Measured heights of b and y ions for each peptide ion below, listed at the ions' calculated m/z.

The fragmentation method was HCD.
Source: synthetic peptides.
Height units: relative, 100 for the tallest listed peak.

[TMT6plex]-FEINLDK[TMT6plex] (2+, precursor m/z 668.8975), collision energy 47
376.276 / 79% "y1"
377.239 / 54% "b1"
491.303 / 17% "y2"
506.281 / 100% "b2"
604.387 / 9% "y3"
619.365 / 17% "b3"
718.430 / 9% "y4"
733.408 / 23% "b4"
831.514 / 3% "y5"
960.556 / 2% "y6"
961.519 / 5% "b6"

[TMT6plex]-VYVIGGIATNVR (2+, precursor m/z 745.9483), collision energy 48
175.119 / 59% "y1"
274.187 / 14% "y2"
329.239 / 100% "b1"
388.230 / 8% "y3"
489.278 / 5% "y4"
492.302 / 78% "b2"
560.315 / 5% "y5"
591.370 / 50% "b3"
673.399 / 1% "y6"
704.454 / 12% "b4"
730.421 / 3% "y7"
761.476 / 12% "b5"
787.442 / 9% "y8"
818.497 / 33% "b6"
900.526 / 6% "y9"
931.581 / 4% "b7"
999.595 / 4% "y10"
1002.619 / 1% "b8"
1162.658 / 4% "y11"

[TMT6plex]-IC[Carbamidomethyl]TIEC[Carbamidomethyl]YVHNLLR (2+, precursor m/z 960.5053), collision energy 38
175.119 / 82% "y1"
288.203 / 11% "y2"
343.254 / 100% "b1"
401.287 / 17% "y3"
503.285 / 49% "b2"
515.330 / 23% "y4"
604.333 / 47% "b3"
652.389 / 29% "y5"
703.344 / 27% "b9^2"
717.417 / 34% "b4"
760.365 / 50% "b10^2"
816.907 / 31% "b11^2"
846.459 / 42% "b5"
914.521 / 18% "y7"
1006.490 / 38% "b6"
1074.551 / 39% "y8"
1169.553 / 38% "b7"
1203.594 / 34% "y9"
1268.622 / 46% "b8"
1316.678 / 16% "y10"
1417.726 / 14% "y11"
1577.756 / 41% "y12"

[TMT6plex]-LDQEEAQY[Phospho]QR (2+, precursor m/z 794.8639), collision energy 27
175.119 / 31% "y1"
303.178 / 7% "y2"
343.254 / 31% "b1"
458.281 / 100% "b2"
546.207 / 7% "y3"
586.340 / 11% "b3"
674.266 / 6% "y4"
715.382 / 21% "b4"
745.303 / 29% "y5"
844.425 / 30% "b5"
874.345 / 10% "y6"
915.462 / 10% "b6"
1043.521 / 11% "b7"
1131.447 / 9% "y8"
1286.550 / 4% "b8"

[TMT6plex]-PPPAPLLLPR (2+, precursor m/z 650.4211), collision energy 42
175.119 / 58% "y1"
272.172 / 100% "y2"
327.223 / 31% "b1"
354.742 / 8% "y6^2"
385.256 / 20% "y3"
424.276 / 6% "b2"
438.787 / 2% "y8^2"
487.313 / 11% "y9^2"
498.340 / 13% "y4"
592.366 / 100% "b4"
611.424 / 2% "y5"
689.418 / 1% "b5"
708.477 / 21% "y6"
779.514 / 6% "y7"
802.502 / 48% "b6"
876.567 / 39% "y8"
915.586 / 26% "b7"
973.619 / 99% "y9"
1028.671 / 6% "b8"

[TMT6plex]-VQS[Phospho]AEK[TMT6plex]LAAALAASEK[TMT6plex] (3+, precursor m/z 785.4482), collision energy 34
329.239 / 40% "b1"
376.276 / 78% "y1"
457.297 / 23% "b2"
505.318 / 28% "y2"
591.320 / 27% "b6^2"
592.350 / 71% "y3"
647.862 / 43% "b7^2"
663.387 / 89% "y4"
683.381 / 54% "b8^2"
718.899 / 67% "b9^2"
734.425 / 100% "y5"
754.418 / 97% "b10^2"
765.985 / 30% "y11^2"
810.960 / 61% "b11^2"
824.375 / 7% "b5"
830.506 / 12% "y12^2"
846.479 / 58% "b12^2"
847.509 / 56% "y6"
866.024 / 52% "y13^2"
881.997 / 23% "b13^2"
918.546 / 32% "y7"
925.513 / 9% "b14^2"
989.583 / 31% "y8"
990.034 / 10% "b15^2"
1060.620 / 34% "y9"
1173.704 / 10% "y10"

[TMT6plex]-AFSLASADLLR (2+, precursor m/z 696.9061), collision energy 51
175.119 / 100% "y1"
288.203 / 11% "y2"
301.207 / 59% "b1"
401.287 / 38% "y3"
448.276 / 37% "b2"
516.314 / 3% "y4"
535.308 / 62% "b3"
587.351 / 1% "y5"
648.392 / 29% "b4"
674.383 / 2% "y6"
719.429 / 15% "b5"
745.420 / 1% "y7"
806.461 / 5% "b6"
945.536 / 1% "y9"
992.525 / 4% "b8"

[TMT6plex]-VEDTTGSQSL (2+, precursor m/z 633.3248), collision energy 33
132.102 / 31% "y1"
219.134 / 81% "y2"
329.239 / 13% "b1"
347.193 / 5% "y3"
458.281 / 12% "b2"
573.308 / 43% "b3"
674.356 / 62% "b4"
775.404 / 79% "b5"
832.425 / 100% "b6"
919.457 / 75% "b7"
1047.516 / 41% "b8"
1134.548 / 5% "b9"

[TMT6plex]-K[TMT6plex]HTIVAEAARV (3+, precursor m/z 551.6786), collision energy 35
118.086 / 6% "y1"
274.187 / 4% "y2"
294.218 / 36% "b1^2"
362.747 / 55% "b2^2"
413.271 / 100% "b3^2"
416.262 / 36% "y4"
469.813 / 84% "b4^2"
533.804 / 4% "y10^2"
545.304 / 13% "y5"
554.866 / 35% "b6^2"
587.428 / 15% "b1"
616.341 / 47% "y6"
619.387 / 86% "b7^2"
654.906 / 55% "b8^2"
690.424 / 33% "b9^2"
715.410 / 60% "y7"
828.494 / 39% "y8"
929.541 / 24% "y9"
1066.600 / 15% "y10"